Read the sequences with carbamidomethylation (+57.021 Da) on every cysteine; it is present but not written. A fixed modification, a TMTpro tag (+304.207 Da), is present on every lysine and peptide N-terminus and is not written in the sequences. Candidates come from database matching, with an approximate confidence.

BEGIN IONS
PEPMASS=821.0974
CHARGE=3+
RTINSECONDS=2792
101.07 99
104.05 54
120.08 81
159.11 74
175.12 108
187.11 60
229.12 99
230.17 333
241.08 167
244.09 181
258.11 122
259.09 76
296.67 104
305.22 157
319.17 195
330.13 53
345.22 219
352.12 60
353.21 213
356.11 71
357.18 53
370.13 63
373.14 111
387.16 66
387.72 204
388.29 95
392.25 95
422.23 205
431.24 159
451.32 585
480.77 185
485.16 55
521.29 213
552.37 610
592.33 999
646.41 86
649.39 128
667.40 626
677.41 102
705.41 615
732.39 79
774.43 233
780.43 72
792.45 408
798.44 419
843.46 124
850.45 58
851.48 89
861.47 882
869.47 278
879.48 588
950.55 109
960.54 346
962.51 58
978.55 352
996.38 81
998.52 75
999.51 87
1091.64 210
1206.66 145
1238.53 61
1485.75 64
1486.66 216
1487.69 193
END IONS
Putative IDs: {"SEALSSVLDQEEAMDTK": "99%"}
Calculated monoisotopic mass: 2460.2551 Da | Matched intensity: 69% | Cleavages seen: 14 of 16 | Measured neutral mass: 2460.270 Da | Order not fixed by the main ion series: Q10-E11, E12-A13
Explained peaks: imm Q = 101.07, imm M = 104.05, internal SV-CO = 159.11, internal SV = 187.11, internal LD = 229.12, internal EE-H2O = 241.08, internal DQ = 244.09, internal QE = 258.11, internal EE = 259.09, cleaved tag = 305.22, internal EEA = 330.13, internal LDQ = 357.18, internal DQE = 373.14, b1 = 392.25, y1 = 451.32, b2 = 521.29, y2 = 552.37, b3 = 592.33, y3-H2O = 649.39, y3 = 667.40, b4 = 705.41, b5-H2O = 774.43, y4-H2O = 780.43, b5 = 792.45, y4 = 798.44, b6-H2O = 861.47, b6 = 879.48, a7 = 950.55, b7-H2O = 960.54, b7 = 978.55, y6 = 998.52, b8 = 1091.64, b9 = 1206.66

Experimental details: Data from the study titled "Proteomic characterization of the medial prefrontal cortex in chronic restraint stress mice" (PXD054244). Sample organism: Mus musculus. Sample conditions: material: medial prefrontal cortex. Proteolysis was carried out with trypsin. Measurements were performed with Orbitrap Fusion Lumos as the instrument.